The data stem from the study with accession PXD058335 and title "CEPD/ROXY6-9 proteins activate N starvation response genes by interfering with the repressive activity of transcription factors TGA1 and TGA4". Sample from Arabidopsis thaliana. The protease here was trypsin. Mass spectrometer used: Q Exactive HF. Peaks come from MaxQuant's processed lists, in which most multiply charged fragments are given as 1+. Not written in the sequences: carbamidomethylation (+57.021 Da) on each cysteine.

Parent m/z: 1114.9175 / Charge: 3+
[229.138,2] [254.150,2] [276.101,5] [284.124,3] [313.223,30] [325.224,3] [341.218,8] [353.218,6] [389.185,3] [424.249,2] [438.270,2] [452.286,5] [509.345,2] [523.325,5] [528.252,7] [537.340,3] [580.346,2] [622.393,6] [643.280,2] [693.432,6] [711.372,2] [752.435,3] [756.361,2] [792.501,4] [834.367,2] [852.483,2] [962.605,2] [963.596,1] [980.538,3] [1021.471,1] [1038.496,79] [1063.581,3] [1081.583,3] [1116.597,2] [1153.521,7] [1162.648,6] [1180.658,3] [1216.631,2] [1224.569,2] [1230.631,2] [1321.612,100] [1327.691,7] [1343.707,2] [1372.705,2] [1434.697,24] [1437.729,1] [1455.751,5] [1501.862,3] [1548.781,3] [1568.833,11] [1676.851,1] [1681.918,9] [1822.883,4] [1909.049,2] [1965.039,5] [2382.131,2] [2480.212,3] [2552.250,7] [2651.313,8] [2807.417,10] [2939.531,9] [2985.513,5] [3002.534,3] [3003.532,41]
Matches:
1) LGGIPVGVVAVETQTVM[+15.9949]QIIPADPGQLDSHER	99%
Modifications: oxidation on M17; Elemental formula: C145H240N40O48S; Mass error: +0.5 ppm; Matched intensity: 65%; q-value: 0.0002; Observed mass: 3341.731 Da; Residues the ladder does not order: L1-I4, G7-V8, E12-V16, M17-I19, P24-Q26, S29-R32
Fragment matches:
[229.138,2][unassigned] [254.150,2][int PVG] [276.101,5][int M[+15.9949]Q] [284.124,3][int PAD] [313.223,30][a4] [325.224,3][unassigned] [341.218,8][b4] [353.218,6][int PVGV] [389.185,3][int M[+15.9949]QI] [424.249,2][unassigned] [438.270,2][b5] [452.286,5][int QIIP] [509.345,2][a6] [523.325,5][int PVGVVA] [528.252,7][y4] [537.340,3][b6] [580.346,2][unassigned] [622.393,6][unassigned] [643.280,2][y5] [693.432,6][b8] [711.372,2][unassigned] [752.435,3][unassigned] [756.361,2][y6] [792.501,4][b9] [834.367,2][unassigned] [852.483,2][unassigned] [962.605,2][b11] [963.596,1][unassigned] [980.538,3][unassigned] [1021.471,1][y9-NH3] [1038.496,79][y9] [1063.581,3][unassigned] [1081.583,3][unassigned] [1116.597,2][unassigned] [1153.521,7][y10] [1162.648,6][unassigned] [1180.658,3][unassigned] [1216.631,2][unassigned] [1224.569,2][y11] [1230.631,2][unassigned] [1321.612,100][y12] [1327.691,7][unassigned] [1343.707,2][unassigned] [1372.705,2][unassigned] [1434.697,24][y13] [1437.729,1][unassigned] [1455.751,5][unassigned] [1501.862,3][unassigned] [1548.781,3][unassigned] [1568.833,11][unassigned] [1676.851,1][unassigned] [1681.918,9][unassigned] [1822.883,4][y16] [1909.049,2][b19] [1965.039,5][unassigned] [2382.131,2][unassigned] [2480.212,3][y22] [2552.250,7][unassigned] [2651.313,8][unassigned] [2807.417,10][unassigned] [2939.531,9][unassigned] [2985.513,5][y28-NH3] [3002.534,3][y28] [3003.532,41][unassigned]